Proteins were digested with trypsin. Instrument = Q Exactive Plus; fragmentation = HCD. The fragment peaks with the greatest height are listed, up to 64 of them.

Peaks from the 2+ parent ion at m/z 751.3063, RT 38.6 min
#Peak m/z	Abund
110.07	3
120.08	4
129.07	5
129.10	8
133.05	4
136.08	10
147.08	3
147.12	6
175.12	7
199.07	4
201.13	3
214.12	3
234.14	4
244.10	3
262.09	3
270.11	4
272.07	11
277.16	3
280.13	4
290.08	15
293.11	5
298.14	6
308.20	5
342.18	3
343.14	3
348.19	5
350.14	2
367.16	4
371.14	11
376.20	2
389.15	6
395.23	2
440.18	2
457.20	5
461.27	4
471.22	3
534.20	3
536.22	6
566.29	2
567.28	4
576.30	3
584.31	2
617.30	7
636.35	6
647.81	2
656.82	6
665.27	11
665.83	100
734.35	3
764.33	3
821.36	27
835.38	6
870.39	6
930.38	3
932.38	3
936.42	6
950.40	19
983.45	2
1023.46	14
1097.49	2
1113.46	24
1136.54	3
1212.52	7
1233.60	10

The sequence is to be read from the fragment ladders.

Since the precursor at m/z 751.3063 has charge 2+, its neutral mass is 1500.598 Da.

Reading the y ions from the C-terminus, with water plus a proton (19.018) as the start:
y1 175.12: +156.10 = R
y3 376.20: +201.08 = tentatively N + S, order unknown
y4 536.22: +160.02 = C(+57.02)
y5 665.27: +129.05 = E
y6 764.33: +99.06 = V
y7 821.36: +57.03 = G
y8 950.40: +129.04 = E
y9 1113.46: +163.06 = Y
y10 1212.52: +99.06 = V
Interval from the last y ion to the full peptide (MH+): 289.09 = tentatively C(+57.02) + E, order unknown

b series, N-terminal residue first, counted from a proton (1.007):
b2 290.08: +289.07 = tentatively C(+57.02) + E, order unknown
b3 389.15: +99.07 = V

Combined: <289.07>VYEGVEC[+57.0215]<201.08>R. These steps give only the mass of each gap.

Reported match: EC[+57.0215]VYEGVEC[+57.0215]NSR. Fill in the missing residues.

- EC[+57.0215]: calculated 289.073, observed 289.07
- NS: calculated 201.075, observed 201.08
Total: 1500.597 Da calculated, 1500.598 Da from the precursor.

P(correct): 0.99
Ion assignments: immonium Y (136.08), y(1) (175.12), a(2) (262.09), b(2)-H2O (272.07), b(2) (290.08), YEG internal (350.14), b(3)-H2O (371.14), y(3) (376.20), b(3) (389.15), b(4)-H2O (534.20), y(4) (536.22), y(5) (665.27), y(6) (764.33), y(7) (821.36), y(8)-H2O (932.38), y(8) (950.40), y(9) (1113.46), y(10) (1212.52)
Another precursor seems to contribute: GDPPLSTGSDDINSK/2 at m/z 751.85, with y(2) (234.14), b(3) (270.11), y(3) (348.19), b(4) (367.16), y(4) (461.27), b(6) (567.28), y(5) (576.30), y(8) (835.38), y(9) (936.42), y(10) (1023.46), y(11) (1136.54), y(12) (1233.60)